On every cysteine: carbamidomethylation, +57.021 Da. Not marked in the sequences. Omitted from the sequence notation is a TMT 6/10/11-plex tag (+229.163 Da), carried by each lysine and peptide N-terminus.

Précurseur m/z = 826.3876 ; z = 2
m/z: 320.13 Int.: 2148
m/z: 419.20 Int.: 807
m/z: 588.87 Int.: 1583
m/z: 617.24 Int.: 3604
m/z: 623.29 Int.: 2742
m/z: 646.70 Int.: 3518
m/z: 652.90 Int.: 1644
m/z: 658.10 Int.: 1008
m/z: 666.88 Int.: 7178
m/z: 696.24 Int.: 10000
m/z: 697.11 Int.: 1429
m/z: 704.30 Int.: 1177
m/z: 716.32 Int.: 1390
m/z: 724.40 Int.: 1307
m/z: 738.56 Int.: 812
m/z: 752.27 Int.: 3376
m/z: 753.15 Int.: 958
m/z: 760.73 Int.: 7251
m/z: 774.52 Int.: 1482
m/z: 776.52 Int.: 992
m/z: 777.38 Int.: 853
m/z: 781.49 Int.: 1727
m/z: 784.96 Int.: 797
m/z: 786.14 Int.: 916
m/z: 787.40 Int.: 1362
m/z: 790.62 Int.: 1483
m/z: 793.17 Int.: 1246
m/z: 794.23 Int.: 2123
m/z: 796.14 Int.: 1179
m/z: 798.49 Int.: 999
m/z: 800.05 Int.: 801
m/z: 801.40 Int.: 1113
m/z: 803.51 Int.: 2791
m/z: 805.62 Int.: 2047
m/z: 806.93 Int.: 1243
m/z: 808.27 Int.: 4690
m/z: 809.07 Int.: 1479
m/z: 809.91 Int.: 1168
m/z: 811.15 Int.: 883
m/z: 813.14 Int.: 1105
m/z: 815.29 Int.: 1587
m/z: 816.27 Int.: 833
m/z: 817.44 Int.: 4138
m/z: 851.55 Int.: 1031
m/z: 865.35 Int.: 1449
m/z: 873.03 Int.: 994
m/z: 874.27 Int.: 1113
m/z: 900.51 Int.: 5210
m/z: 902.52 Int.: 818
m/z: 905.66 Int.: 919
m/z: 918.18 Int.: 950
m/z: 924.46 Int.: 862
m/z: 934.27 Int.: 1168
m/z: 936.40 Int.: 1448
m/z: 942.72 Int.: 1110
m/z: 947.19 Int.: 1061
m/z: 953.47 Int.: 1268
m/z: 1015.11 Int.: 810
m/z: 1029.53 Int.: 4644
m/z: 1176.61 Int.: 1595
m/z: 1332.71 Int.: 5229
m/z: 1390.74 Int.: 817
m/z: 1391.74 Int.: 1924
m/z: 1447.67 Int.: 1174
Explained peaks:
1332.71 b10
900.51 b6
1029.53 b7
817.44 precursor-H2O^2+
752.27 y6
623.29 y5
320.13 y2
1176.61 b8
865.35 y7
936.40 y8
716.32 b4
787.40 b5
1447.67 b11
753.15 y6 isotope
419.20 y3
Best hit: DLEEALEM(+15.99)GVDW - 99%
Modifications: oxidation on M8
Precursor mass error: -2.6 ppm
Bonds covered: 8 of 11
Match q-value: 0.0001
Organism: Rattus norvegicus
Neutral mass: 1650.761 Da
Residues whose order the peaks leave open: D1-E4

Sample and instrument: The sample material stems from Rattus norvegicus. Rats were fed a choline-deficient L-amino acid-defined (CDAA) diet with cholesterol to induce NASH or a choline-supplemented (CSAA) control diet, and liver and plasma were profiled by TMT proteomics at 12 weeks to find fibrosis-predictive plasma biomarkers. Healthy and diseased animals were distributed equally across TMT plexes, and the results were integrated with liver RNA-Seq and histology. Sample details: strain: Han Wistar (RjHan:WI); time: 12 weeks on diet; diet: CDAA and CSAA animals mixed in one TMT plex. The proteins had been digested by trypsin. Instrument used: Orbitrap Fusion Lumos. Fragmentation used: CID. The fragment scans are low resolution (about ±0.5 m/z).